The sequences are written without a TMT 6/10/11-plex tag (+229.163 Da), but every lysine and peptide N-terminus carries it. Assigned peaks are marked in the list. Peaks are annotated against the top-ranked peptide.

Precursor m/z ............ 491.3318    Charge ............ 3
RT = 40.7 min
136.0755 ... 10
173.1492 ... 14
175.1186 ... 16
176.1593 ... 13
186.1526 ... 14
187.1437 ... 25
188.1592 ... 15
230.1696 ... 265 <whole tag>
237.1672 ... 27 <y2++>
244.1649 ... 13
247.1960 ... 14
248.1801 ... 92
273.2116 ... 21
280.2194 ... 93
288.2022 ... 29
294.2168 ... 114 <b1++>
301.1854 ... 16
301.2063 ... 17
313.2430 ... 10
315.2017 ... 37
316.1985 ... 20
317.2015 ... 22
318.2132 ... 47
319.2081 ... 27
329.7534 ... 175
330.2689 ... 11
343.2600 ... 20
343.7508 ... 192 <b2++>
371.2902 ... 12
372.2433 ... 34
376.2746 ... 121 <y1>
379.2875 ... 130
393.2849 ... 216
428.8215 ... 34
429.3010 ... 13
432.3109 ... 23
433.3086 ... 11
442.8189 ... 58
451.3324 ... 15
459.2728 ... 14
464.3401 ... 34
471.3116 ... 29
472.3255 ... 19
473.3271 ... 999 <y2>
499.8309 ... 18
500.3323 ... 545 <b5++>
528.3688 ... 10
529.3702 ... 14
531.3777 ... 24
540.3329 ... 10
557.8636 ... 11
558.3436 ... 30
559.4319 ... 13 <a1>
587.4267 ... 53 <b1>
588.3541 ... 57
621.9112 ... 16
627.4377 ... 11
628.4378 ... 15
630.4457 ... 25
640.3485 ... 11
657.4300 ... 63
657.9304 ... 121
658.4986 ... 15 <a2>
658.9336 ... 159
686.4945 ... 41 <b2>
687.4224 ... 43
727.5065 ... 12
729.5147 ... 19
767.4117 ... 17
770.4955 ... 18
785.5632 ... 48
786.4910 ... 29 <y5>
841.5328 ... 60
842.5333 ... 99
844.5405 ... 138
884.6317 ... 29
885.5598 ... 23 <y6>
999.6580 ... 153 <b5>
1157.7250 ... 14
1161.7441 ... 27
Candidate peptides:
1. KVAIEPK - 70%
Neutral mass: 1470.974 Da

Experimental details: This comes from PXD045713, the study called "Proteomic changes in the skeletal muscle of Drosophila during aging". The sample comes from Drosophila melanogaster. Recorded for this sample: run type: fraction series; strain: w1118; material: thorax (skeletal muscle), male; mixed conditions: age 1 week and 8 weeks; fraction: 4. Protease used: trypsin. Fragmentation was carried out by HCD, with Orbitrap Fusion as the instrument.